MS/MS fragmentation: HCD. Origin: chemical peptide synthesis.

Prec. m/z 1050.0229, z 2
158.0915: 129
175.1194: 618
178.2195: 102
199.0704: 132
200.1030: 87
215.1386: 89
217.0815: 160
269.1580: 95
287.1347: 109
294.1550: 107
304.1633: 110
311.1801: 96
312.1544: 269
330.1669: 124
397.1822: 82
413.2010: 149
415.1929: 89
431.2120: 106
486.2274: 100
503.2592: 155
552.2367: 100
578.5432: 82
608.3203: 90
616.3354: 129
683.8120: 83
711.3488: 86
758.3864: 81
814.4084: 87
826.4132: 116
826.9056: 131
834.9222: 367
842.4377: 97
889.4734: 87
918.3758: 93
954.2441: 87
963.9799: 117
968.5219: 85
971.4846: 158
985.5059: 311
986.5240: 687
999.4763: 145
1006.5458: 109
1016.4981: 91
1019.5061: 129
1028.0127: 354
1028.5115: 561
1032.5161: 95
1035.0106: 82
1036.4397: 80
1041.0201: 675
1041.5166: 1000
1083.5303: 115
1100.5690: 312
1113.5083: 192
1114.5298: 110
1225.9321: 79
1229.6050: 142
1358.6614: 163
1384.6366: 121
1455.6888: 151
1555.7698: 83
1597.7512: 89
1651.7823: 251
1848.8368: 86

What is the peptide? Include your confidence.
#1 ESLTPGREENPSSVLAQER: very strong

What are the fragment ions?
[(1041.52, "precursor-NH3 2+"), (986.52, "y9"), (1041.02, "precursor-H2O 2+"), (175.12, "y1"), (834.92, "y15 2+"), (1100.57, "y10"), (985.51, "y18 2+"), (312.15, "b3-H2O"), (1651.78, "y15-NH3"), (1113.51, "b10"), (1358.66, "y12"), (217.08, "b2"), (971.48, "a9"), (503.26, "y4"), (413.20, "b4-H2O"), (999.48, "b9"), (1229.61, "y11"), (199.07, "b2-H2O"), (616.34, "y5"), (158.09, "y1-NH3"), (330.17, "b3"), (1384.64, "b13"), (826.41, "y15-NH3 2+"), (1083.53, "y10-NH3"), (304.16, "y2"), (287.13, "y2-NH3"), (431.21, "b4"), (486.23, "y4-NH3"), (215.14, "int LT"), (415.19, "y3-NH3"), (889.47, "y8"), (200.10, "int AQ"), (968.52, "y9-H2O"), (683.81, "b13-H2O 2+")]

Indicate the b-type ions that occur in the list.
b2, b3, b4, b9, b10 and b13.

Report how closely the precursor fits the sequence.
Calc. m/z 1050.0218, error +1.0 ppm.